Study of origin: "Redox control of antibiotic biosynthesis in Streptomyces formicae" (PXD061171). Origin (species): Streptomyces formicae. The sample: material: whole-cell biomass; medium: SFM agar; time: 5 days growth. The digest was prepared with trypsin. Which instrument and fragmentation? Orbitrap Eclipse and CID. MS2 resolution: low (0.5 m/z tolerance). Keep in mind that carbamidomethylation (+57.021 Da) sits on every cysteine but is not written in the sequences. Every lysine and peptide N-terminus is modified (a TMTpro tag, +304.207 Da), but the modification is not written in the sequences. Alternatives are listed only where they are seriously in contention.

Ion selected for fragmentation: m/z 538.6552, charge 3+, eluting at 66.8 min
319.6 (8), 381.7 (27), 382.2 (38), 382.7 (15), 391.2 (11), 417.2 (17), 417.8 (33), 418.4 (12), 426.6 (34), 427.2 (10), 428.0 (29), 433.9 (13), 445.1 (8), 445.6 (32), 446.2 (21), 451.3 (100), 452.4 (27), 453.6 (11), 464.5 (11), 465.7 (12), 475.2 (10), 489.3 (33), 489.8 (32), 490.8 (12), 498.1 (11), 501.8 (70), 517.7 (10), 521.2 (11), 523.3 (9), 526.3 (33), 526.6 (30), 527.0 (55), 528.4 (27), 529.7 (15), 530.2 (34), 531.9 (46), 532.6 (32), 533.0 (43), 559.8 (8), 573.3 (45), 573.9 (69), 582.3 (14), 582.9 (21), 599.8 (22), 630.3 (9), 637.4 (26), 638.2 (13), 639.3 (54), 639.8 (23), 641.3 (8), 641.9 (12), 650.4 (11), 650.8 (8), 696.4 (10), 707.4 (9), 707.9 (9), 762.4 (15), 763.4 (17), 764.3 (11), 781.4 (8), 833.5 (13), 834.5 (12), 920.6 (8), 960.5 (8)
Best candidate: LTTAAAGSWK (0.99)
Molecular formula: C61[13C]14H122N14[15N]4O20; Calculated monoisotopic mass: 1612.9434 Da; Precursor error: +0.2 ppm; Cleavages seen: 6 of 9; Protein match: DNA-directed RNA polymerase specialized sigma24 family protein (KY5_2215, A0A291Q6W4); Protein positions: 287-296; Taxon: Streptomyces formicae; Measured neutral mass: 1612.944 Da; Residues whose order the peaks leave open: L1-T3
Peak labels: y1+ (451.3); y2+ (637.4); y4+ (781.4); y5++ (426.6); y7++ (498.1); b5+ (762.4); b5++ (382.2); b6+ (833.5); b6++ (417.2); b7++ (445.6); b8++ (489.3); b9++ (582.3); y3-NH3+ (707.4); y4-H2O+ (763.4); b9-H2O++ (573.3); y1+ isotope (452.4); y2+ isotope (638.2)